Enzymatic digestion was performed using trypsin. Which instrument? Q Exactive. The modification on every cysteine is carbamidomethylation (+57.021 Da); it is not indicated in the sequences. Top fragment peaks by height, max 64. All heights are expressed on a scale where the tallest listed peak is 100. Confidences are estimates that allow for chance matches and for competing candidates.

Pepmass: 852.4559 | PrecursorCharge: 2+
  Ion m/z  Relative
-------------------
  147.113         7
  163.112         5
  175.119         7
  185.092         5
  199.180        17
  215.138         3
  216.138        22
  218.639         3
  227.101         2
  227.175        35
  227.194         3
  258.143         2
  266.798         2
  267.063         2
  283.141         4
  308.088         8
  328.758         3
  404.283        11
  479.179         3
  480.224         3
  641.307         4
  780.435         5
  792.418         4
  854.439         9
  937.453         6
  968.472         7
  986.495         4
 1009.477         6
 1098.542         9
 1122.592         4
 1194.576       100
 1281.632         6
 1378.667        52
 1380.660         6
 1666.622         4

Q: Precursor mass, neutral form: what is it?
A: By the relation M = (m/z − 1.00728) × 2, M is 1702.897 Da.

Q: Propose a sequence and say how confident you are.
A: LLVPSPEGMSEIYLR [99%]

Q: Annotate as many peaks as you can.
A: 1194.58 y10, 1378.67 y12, 227.18 b2, 199.18 a2, 175.12 y1, 968.47 y8, 1281.63 y11, 185.09 internal PS, 780.44 y6, 641.31 y11(2+), 227.10 internal PE

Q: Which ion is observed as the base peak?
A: m/z 1194.576 represents y10, namely the last 10 residues (PEGMSEIYLR), charge 1+.